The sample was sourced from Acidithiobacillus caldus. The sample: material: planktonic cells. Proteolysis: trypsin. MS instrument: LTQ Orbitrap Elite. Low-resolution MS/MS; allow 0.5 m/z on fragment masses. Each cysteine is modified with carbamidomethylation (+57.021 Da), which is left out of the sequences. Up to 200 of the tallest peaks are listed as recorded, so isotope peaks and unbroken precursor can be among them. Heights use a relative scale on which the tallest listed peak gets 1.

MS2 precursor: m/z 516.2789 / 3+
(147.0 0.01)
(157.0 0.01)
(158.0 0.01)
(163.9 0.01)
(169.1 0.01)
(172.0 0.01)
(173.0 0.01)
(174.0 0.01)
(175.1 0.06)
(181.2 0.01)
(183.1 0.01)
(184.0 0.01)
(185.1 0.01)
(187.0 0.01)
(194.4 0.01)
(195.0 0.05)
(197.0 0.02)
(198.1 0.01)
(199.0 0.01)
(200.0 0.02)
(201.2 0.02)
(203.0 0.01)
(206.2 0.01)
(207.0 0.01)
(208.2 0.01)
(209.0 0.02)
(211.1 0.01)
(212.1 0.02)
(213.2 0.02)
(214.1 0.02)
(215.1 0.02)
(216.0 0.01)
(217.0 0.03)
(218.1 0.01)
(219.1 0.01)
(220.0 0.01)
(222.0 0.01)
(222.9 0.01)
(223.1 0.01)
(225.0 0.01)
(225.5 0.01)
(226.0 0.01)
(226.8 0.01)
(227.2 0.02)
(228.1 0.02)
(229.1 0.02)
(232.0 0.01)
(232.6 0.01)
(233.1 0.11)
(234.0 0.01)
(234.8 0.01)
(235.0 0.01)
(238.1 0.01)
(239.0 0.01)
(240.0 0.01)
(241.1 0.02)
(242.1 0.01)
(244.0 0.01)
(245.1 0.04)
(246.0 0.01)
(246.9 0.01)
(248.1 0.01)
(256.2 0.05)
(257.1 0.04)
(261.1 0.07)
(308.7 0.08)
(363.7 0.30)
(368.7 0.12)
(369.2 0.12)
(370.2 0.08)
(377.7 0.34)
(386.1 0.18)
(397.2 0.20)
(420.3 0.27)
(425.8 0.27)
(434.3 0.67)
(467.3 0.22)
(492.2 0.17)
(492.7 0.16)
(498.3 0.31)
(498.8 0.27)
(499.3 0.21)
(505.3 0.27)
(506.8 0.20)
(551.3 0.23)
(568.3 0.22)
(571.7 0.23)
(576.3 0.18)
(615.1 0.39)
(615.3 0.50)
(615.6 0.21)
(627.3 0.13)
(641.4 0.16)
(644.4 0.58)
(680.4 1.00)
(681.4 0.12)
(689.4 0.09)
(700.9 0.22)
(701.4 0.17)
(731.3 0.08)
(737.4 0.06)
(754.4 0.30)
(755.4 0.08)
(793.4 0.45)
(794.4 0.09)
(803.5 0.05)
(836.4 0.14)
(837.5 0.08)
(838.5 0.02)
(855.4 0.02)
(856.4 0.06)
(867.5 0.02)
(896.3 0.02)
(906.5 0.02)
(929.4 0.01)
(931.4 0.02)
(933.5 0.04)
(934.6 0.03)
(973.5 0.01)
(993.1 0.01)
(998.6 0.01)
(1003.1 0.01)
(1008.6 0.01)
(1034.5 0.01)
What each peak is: y4 (551.3) | y5 +E (680.4) | y6 +L (793.4) | y6++ (397.2) | y7 +L (906.5) | b5 (641.4) | b6 +L (754.4) | b6++ (377.7) | b7 +L (867.5) | b7++ (434.3) | b8++ +E (498.8) | b10++ +EQ (627.3) | b6-NH3 (737.4) | b6-H2O++ (368.7) | b11++ or y11-H2O++ (700.9) | y5 M+1 (681.4) | b6 M+1 (755.4) | y6 M+1 (794.4)
Interpretation: QRLDQLLEEQFK 99%
PTMs: none | Monoisotopic mass: 1545.8151 Da | Precursor mass error: -0.2 ppm | Intensity explained: 39% | Cleavages seen: 5 of 11 | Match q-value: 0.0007 | Species: Acidithiobacillus caldus | Measured neutral mass: 1545.815 Da